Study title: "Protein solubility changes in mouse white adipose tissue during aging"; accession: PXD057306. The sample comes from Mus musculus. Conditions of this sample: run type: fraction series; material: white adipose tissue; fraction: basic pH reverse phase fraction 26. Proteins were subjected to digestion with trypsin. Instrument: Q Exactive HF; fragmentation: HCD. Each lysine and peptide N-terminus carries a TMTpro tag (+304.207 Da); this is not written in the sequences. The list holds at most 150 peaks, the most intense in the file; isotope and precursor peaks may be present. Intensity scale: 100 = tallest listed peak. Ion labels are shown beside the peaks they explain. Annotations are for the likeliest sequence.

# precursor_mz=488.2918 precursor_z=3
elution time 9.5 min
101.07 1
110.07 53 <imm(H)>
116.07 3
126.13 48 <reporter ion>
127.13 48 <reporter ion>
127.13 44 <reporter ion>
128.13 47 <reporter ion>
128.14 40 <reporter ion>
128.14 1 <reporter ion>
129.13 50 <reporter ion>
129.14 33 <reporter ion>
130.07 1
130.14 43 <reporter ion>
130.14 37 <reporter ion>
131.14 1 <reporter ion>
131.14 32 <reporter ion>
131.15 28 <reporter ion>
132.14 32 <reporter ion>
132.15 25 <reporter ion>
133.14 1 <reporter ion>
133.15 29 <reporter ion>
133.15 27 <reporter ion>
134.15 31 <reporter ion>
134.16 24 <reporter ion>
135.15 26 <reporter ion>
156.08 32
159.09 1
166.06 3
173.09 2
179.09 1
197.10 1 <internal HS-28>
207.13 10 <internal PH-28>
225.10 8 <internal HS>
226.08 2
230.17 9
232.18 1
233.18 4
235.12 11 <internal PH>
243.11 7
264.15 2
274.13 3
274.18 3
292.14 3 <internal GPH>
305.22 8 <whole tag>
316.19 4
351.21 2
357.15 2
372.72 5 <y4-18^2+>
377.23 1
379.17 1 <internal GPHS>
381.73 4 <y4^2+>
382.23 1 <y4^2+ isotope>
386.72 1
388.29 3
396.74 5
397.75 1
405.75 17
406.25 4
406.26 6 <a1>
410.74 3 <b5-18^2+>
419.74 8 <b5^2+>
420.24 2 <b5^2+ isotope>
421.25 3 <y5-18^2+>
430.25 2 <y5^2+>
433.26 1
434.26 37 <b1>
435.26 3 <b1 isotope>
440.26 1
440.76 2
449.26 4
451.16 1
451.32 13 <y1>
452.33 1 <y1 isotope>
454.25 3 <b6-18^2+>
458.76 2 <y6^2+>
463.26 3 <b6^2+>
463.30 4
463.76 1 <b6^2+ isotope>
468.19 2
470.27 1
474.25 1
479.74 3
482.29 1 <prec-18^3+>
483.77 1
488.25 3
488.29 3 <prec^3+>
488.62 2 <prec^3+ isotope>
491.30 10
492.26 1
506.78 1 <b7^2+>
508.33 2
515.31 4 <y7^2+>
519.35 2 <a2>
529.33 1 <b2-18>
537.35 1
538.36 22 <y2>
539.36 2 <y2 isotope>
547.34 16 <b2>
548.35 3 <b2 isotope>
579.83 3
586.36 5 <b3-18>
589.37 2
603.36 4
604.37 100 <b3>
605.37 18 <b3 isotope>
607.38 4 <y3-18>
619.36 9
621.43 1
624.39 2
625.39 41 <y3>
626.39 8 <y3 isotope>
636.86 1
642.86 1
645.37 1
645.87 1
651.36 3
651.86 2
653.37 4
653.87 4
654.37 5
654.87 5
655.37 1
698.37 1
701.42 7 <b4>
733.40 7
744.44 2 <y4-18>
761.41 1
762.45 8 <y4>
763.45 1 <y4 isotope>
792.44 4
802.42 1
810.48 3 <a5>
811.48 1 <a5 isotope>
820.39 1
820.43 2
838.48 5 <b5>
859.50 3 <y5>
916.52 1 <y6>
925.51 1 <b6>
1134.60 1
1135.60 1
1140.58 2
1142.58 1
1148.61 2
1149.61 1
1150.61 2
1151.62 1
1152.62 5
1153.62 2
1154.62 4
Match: ELGPHSSK (secure)
Modified residues: only the fixed ones
Matched intensity: 82%
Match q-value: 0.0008
Source protein: Calpain-1 catalytic subunit (Capn1, O35350)
Position in protein: 72-79
Protein's organism: Mus musculus
Precursor neutral mass: 1461.854 Da
Residues the ladder does not order: none